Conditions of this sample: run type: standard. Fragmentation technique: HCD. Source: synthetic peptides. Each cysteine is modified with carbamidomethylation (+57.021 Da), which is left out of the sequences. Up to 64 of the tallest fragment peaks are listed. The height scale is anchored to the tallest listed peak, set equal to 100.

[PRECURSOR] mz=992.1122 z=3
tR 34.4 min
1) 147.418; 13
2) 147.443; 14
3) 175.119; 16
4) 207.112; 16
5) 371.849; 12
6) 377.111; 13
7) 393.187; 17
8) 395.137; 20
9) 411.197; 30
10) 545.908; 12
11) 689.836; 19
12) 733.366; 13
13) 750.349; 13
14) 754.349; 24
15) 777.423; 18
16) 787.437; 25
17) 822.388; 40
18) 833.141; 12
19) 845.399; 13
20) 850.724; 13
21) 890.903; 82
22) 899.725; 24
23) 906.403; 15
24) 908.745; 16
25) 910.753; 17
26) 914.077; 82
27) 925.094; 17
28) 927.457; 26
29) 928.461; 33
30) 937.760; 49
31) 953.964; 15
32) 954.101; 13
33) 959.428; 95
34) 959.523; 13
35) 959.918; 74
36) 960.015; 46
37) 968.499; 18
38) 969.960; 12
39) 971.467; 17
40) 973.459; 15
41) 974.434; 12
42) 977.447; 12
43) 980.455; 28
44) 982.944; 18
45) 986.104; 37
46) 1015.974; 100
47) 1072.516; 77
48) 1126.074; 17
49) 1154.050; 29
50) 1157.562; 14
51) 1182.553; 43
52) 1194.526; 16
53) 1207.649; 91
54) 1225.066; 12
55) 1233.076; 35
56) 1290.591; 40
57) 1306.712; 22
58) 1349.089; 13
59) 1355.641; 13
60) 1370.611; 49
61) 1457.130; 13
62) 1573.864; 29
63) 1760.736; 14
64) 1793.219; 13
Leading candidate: YACDTGYILHGSEERTCLANGSWTGR
Confidence in the match: 0.90
Other candidates: none close
PTMs: only the fixed ones
Monoisotopic mass: 2973.3134 Da
Precursor mass error: +0.5 ppm
Share of listed intensity explained: 47%
Neutral mass: 2973.315 Da
Residues the ladder does not order: G11-E13, R15-G25
Assignments: 175.119 is y1+, 689.836 is y12++, 754.349 is y13++, 890.903 is y16++, 959.428 is y17++, 1015.974 is y18++, 1072.516 is y19++, 1154.050 is y20++, 1182.553 is y21++, 1233.076 is y22++, 1290.591 is y23++, 1370.611 is y24++, 914.077 is y24+++, 937.760 is y25+++, 395.137 is b3+, 1194.526 is b10+, 207.112 is a2+, 986.104 is precursor-H2O+++, 377.111 is internal CDT